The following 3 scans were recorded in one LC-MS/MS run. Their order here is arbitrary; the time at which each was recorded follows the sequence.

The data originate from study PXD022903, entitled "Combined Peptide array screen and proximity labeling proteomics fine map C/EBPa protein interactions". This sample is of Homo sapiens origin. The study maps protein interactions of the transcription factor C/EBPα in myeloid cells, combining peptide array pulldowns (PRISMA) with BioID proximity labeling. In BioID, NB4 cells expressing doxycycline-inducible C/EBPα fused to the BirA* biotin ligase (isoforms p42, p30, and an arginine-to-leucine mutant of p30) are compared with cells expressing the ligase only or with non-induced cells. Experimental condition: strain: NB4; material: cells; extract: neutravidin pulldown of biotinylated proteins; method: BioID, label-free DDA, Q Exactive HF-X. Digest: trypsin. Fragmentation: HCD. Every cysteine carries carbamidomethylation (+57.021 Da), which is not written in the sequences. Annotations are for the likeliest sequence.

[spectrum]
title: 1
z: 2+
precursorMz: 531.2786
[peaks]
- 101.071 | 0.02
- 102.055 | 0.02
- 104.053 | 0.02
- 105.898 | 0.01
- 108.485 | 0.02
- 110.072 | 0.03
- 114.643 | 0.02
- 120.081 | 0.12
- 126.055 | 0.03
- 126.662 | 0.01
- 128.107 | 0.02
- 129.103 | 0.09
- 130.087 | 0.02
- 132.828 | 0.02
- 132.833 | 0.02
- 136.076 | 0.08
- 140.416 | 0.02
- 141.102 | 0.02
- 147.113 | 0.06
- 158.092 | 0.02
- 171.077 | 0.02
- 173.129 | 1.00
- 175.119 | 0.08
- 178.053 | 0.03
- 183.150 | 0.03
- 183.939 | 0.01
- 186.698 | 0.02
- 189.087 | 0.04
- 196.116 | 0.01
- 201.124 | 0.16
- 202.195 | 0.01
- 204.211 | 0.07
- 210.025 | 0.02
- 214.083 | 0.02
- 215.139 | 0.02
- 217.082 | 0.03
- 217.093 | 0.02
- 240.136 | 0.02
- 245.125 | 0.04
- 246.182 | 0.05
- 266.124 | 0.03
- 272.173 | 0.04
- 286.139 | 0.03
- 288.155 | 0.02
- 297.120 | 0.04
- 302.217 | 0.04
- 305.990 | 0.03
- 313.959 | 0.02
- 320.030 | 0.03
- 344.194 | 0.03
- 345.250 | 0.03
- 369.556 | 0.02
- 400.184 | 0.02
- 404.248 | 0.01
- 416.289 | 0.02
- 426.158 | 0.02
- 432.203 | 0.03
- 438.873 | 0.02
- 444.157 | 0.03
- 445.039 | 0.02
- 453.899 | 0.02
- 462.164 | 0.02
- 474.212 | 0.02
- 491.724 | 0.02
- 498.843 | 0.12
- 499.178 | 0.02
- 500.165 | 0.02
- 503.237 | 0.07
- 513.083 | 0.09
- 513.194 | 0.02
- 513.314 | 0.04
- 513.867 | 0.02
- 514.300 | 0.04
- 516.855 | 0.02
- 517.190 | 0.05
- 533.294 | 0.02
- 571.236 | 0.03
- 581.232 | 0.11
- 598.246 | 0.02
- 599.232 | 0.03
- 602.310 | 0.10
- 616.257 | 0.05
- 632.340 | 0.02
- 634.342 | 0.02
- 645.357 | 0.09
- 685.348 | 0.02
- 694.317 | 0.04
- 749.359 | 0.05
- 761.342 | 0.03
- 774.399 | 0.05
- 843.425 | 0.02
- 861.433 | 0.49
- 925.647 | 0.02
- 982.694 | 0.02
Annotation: y1 = 147.113, y2 = 246.182, y3 = 345.250, y4 = 416.289, y6 = 645.357, y7 = 774.399, y8 = 861.433, b2 = 201.124, b3 = 288.155, y1-H2O = 129.103, y1-NH3 = 130.087, y8-H2O = 843.425, a2 = 173.129, int SE-CO = 189.087, int SE = 217.082, int DNAV = 400.184, immonium E = 102.055
Peptide matches:
1. SISEDNAVVK | near certain, 99%
Elution time: 24.4 minutes

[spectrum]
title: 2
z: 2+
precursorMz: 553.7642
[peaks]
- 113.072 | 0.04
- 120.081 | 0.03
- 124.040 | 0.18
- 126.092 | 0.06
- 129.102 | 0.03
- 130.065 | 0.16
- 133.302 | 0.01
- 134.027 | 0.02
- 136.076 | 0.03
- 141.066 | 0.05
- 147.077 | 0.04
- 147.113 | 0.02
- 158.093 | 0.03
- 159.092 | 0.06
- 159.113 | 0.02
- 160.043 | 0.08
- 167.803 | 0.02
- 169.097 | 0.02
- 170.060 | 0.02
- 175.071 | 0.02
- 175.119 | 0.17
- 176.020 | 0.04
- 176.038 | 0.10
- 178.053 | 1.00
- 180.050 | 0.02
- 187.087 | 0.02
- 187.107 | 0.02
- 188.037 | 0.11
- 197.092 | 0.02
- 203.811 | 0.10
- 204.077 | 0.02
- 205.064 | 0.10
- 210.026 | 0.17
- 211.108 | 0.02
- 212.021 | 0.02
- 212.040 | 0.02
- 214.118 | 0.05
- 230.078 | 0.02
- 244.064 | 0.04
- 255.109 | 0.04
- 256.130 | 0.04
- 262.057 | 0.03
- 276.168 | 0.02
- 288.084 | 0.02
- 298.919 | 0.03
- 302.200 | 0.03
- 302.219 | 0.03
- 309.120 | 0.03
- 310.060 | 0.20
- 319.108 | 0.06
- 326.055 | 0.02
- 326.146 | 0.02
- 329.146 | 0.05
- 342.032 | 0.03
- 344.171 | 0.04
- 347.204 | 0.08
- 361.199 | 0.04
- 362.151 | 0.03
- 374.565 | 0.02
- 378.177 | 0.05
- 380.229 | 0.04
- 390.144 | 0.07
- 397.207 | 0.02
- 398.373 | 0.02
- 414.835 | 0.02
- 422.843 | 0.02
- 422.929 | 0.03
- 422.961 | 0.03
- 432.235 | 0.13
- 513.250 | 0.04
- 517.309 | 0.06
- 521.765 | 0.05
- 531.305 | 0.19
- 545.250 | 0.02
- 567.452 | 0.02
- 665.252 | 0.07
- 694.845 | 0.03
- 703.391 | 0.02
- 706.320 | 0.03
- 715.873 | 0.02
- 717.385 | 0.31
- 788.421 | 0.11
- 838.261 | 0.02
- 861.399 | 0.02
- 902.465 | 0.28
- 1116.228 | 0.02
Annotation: y1 = 175.119, y2 = 361.199, y3 = 432.235, y4 = 531.305, y5 = 717.385, y6 = 788.421, y7 = 902.465, b2 = 205.064, b3 = 319.108, b4 = 390.144, y1-NH3 = 158.093, y2-NH3 = 344.171, b2-CH4SO = 141.066, b3-CH4SO = 255.109, b4-CH4SO = 326.146, a4 = 362.151, parent-CH4SO++ = 521.765, parent-NH3++ = 545.250, immonium W = 159.092
Peptide matches:
1. GM(+15.99)NAWVAWR | near certain, 99%
Elution time: 56.3 minutes

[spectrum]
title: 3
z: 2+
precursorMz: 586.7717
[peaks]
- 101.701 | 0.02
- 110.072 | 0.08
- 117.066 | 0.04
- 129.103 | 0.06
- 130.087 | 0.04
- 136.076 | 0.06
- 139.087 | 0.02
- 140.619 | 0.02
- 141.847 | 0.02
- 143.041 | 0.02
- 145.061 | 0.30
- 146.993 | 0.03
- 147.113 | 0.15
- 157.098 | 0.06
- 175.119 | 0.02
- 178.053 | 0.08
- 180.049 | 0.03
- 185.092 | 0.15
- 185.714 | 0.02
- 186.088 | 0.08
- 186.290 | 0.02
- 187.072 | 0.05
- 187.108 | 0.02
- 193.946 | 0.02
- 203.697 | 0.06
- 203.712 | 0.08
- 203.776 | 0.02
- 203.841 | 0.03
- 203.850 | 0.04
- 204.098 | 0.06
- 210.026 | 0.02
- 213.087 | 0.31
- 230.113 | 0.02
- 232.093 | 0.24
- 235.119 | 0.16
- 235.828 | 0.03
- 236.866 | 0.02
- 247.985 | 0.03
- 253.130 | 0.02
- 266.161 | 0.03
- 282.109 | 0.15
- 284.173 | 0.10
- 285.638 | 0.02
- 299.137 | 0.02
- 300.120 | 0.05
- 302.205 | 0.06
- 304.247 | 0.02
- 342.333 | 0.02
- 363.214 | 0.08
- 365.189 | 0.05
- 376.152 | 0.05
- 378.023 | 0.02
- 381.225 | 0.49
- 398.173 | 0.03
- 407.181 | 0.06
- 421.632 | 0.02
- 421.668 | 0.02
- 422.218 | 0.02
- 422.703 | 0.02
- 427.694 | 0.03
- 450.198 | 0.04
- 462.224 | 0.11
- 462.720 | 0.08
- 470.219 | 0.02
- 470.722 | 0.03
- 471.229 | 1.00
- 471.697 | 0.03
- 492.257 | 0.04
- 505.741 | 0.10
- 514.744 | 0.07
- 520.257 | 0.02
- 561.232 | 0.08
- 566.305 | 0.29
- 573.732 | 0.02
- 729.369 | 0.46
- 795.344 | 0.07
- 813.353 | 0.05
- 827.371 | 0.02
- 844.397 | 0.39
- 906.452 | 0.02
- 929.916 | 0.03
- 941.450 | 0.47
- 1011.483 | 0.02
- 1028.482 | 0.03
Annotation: y1 = 147.113, y2 = 284.173, y3 = 381.225, y5 = 566.305, y6 = 729.369, y6++ = 365.189, y7 = 844.397, y7++ = 422.703, y8 = 941.450, y8++ = 471.229, y9 = 1028.482, y9++ = 514.744, b2 = 145.061, b3 = 232.093, y1-H2O = 129.103, y1-NH3 = 130.087, y2-H2O = 266.161, y3-H2O = 363.214, y4-NH3 = 492.257, y7-NH3 = 827.371, y8-H2O++ = 462.224, y8-NH3++ = 462.720, y9-H2O++ = 505.741, a2 = 117.066, a3 = 204.098, int SP-CO = 157.098, int SP = 185.092, int GQ = 186.088, int PD = 213.087, int PH = 235.119, int SPD-H2O = 282.109, int SPD = 300.120, int PDY = 376.152, int PDYGQ = 561.232, immonium H = 110.072, immonium Y = 136.076
Peptide matches:
1. SGSPDYGQPHK | near certain, 99%
Elution time: 24.2 minutes